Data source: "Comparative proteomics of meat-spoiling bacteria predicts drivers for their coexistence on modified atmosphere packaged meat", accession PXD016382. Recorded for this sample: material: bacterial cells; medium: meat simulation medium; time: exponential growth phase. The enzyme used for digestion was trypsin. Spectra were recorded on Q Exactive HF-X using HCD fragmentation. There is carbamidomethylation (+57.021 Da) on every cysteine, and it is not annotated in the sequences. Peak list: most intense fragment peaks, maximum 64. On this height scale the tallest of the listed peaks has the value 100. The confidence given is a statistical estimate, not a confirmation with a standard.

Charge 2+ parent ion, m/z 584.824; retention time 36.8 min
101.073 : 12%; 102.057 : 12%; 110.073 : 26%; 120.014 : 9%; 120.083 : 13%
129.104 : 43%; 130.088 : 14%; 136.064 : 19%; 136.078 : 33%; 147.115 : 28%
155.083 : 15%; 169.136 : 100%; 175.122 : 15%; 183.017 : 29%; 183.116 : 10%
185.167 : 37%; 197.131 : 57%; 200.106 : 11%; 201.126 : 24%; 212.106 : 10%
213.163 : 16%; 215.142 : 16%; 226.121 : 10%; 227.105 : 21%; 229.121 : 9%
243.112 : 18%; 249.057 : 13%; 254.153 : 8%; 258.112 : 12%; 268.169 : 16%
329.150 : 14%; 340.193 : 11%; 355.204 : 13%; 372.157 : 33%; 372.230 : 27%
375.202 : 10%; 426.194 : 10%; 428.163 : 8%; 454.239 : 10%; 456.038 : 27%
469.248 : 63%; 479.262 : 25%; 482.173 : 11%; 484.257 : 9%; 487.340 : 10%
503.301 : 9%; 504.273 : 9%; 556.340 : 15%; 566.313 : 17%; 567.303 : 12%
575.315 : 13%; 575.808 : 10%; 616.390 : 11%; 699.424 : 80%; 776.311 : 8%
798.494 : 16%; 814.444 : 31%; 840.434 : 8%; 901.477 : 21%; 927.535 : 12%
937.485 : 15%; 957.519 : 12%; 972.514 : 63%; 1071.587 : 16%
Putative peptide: PVASPNVDIEK
Assignment confidence: 99%
Mods: none; Chemical formula: C51H85N13O18; Monoisotopic mass: 1167.6136 Da; Backbone bonds with an ion: 6 of 10; From protein: Trigger factor (tig, A0A1D2L5E3); Position in protein: 87-97; Protein's organism: Brochothrix thermosphacta; Observed mass: 1167.633 Da; Cleavage: one end was not made by the enzyme
Interpreted peaks: 102.057 imm(E); 129.104 y(1)-H2O+; 130.088 y(1)-NH3+; 147.115 y(1)+; 169.136 a(2)+; 197.131 b(2)+; 268.169 b(3)+; 329.150 int(NVD); 355.204 b(4)+; 504.273 y(4)+; 814.444 y(7)+; 901.477 y(8)+; 972.514 y(9)+; 1071.587 y(10)+